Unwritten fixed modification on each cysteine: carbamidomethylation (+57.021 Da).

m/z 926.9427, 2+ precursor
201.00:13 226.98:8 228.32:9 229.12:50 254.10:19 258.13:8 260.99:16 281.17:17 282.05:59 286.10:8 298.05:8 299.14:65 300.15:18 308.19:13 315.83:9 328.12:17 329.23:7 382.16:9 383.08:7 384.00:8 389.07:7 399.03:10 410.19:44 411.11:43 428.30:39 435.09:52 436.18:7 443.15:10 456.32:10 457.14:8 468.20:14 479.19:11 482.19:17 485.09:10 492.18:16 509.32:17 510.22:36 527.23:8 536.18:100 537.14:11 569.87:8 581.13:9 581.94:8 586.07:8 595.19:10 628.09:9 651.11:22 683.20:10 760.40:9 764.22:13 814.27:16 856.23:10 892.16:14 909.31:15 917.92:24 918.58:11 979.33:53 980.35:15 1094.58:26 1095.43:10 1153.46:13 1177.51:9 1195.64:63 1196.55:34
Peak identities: 536.18 y4, 299.14 b3, 1195.64 y10, 282.05 b3-NH3, 979.33 y8, 435.09 y3, 410.19 b4-H2O, 428.30 b4, 510.22 b5-NH3, 1196.55 y10 M+1, 1094.58 y9, 917.92 prec-H2O++, 651.11 y5, 509.32 b5-H2O, 281.17 b3-H2O, 980.35 y8 M+1, 892.16 y7, 764.22 y6, 537.14 y4 M+1, 1095.43 y9 M+1, 856.23 b8-H2O, 1177.51 y10-H2O, 527.23 b5, 436.18 y3 M+1
Peptide matches:
  QAVEVMTDSQLDTPYR (prob. 99%)
PTMs: none; Elemental formula: C78H125N21O29S; Calculated monoisotopic mass: 1851.8673 Da; Mass error: +1.9 ppm; Intensity explained: 59%; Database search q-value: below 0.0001; Organism: Bacillus subtilis; Measured neutral mass: 1851.871 Da; Order not shown by the fragments: Q1-V3, P14-R16

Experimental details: Organism of origin: Bacillus subtilis subsp. subtilis NCIB 3610 = ATCC 6051 = DSM 10. Experimental condition: strain: NCIB 3610; material: pellicle biofilm cells; time: 28 h. Peptides were produced with trypsin as the protease. Peptides were fragmented with HCD. The fragment scans are low resolution (about ±0.5 m/z).